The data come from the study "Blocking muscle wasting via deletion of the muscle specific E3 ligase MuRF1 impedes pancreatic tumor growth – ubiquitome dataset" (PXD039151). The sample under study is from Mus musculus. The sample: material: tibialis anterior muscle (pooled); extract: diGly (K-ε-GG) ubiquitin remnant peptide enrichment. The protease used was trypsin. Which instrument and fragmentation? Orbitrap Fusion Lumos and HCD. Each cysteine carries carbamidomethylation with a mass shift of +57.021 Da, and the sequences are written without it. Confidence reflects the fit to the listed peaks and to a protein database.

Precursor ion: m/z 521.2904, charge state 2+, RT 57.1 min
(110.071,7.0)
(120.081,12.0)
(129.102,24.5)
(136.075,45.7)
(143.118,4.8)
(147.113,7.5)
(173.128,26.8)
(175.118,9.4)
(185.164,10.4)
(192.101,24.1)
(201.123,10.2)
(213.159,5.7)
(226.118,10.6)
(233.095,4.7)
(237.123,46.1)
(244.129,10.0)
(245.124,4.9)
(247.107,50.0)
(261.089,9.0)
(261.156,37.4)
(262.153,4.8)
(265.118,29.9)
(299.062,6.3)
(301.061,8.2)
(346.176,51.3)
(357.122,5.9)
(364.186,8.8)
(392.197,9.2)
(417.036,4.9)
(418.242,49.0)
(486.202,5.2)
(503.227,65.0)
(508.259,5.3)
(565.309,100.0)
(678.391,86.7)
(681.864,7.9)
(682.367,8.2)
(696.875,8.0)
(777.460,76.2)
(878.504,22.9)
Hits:
* YTVLFGVSR (0.99)
Mods: none | Chemical formula: C49H76N12O13 | Calculated mass: 1040.5655 Da | Intensity explained: 73% | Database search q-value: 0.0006
Annotation:
y1	175.118
y2	262.153
y4	418.242
y5	565.309
y6	678.391
y7	777.460
y8	878.504
b2	265.118
b3	364.186
y2-NH3	245.124
b2-H2O	247.107
b3-H2O	346.176
a2	237.123
internal TV-CO	173.128
internal VL-CO	185.164
internal TV	201.123
internal VL	213.159
internal GVS-H2O	226.118
internal GVS	244.129
imm. F	120.081
imm. Y	136.075